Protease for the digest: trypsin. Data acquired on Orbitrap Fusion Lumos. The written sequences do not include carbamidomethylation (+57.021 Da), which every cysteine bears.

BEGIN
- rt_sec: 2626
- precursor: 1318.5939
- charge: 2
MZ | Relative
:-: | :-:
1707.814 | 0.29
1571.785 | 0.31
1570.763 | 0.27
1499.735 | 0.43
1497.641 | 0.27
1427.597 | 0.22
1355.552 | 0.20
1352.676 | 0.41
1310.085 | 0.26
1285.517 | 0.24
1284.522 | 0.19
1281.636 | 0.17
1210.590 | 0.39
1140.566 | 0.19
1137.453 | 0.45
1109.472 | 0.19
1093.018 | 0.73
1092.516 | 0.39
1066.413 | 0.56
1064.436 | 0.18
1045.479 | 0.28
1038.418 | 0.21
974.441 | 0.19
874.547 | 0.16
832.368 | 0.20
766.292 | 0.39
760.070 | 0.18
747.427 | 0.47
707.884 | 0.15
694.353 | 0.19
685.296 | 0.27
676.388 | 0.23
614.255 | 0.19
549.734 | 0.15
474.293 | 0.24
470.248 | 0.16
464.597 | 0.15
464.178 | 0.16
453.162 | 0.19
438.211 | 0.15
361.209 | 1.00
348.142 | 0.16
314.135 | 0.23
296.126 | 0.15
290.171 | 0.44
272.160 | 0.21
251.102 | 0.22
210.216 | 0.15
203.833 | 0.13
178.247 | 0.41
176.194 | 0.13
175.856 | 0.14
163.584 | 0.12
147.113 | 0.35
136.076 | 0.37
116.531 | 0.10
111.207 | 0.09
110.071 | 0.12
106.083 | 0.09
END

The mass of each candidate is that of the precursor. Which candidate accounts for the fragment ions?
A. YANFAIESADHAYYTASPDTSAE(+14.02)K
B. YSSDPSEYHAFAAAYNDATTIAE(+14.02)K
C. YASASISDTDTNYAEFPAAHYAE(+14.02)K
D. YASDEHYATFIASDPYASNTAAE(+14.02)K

Select B (YSSDPSEYHAFAAAYNDATTIAE(+14.02)K).

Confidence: 90%
Peaks accounted for:
imm(H)	110.071
imm(Y)	136.076
y1	147.113
b2	251.102
y2-H2O	272.160
y2	290.171
int PSE-H2O	296.126
int PSE	314.135
y3	361.209
b4	453.162
int AYND	464.178
y4	474.293
int PSEYH	614.255
y6	676.388
int PSEYHA	685.296
y7	747.427
b7	766.292
a9	1038.418
b9	1066.413
y20^2	1092.516
y20^2+i	1093.018
b10	1137.453
y11	1210.590
y12	1281.636
b11	1284.522
b11+i	1285.517
prec-NH3^2	1310.085
y13	1352.676
b12	1355.552
b14	1497.641
y14	1499.735
y15	1570.763
y16	1707.814